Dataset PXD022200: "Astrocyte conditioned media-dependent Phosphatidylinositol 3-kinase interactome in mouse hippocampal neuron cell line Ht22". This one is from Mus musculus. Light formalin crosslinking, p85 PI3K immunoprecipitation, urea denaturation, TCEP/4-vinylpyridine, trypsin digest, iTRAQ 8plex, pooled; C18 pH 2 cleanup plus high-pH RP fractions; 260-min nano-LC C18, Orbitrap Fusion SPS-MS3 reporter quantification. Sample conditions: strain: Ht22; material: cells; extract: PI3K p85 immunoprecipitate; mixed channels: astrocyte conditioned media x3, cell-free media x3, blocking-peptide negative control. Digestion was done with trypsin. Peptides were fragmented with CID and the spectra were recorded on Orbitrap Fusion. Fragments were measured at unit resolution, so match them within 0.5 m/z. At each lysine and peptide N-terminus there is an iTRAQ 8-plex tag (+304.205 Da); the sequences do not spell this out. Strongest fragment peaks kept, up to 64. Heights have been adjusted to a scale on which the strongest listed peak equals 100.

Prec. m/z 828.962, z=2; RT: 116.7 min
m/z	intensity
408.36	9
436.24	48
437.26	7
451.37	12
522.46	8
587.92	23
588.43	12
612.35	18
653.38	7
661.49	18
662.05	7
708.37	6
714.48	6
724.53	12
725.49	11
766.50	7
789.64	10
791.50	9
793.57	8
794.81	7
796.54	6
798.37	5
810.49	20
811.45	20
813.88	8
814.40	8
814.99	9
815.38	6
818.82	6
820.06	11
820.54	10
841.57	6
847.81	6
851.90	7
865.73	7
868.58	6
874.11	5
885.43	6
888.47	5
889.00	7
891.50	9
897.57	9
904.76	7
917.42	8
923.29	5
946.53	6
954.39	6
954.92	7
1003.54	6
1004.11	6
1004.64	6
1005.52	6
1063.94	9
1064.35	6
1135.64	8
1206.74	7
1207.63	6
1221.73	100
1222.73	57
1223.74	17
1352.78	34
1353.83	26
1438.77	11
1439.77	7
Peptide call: MPNLMLMAK
Posterior probability: 0.90
Mods: only the fixed ones
Intensity explained: 40%
Bonds covered: 6 of 8
Protein match: Phosphatidylinositol 4,5-bisphosphate 3-kinase catalytic subunit alpha isoform (Pik3ca, P42337)
Location: 282-290
Protein's organism: Mus musculus
Order not fixed by the main ion series: P2-L4
Fragment assignments: 408.36 (a(1)); 436.24 (b(1)); 437.26 (b(1) iso1); 451.37 (y(1)); 522.46 (y(2)); 653.38 (y(3)); 766.50 (y(4)); 820.06 (parent-H2O++); 891.50 (b(5)); 897.57 (y(5)); 1004.64 (b(6)); 1135.64 (b(7)); 1206.74 (b(8)); 1207.63 (b(8) iso1); 1221.73 (y(8)); 1222.73 (y(8) iso1)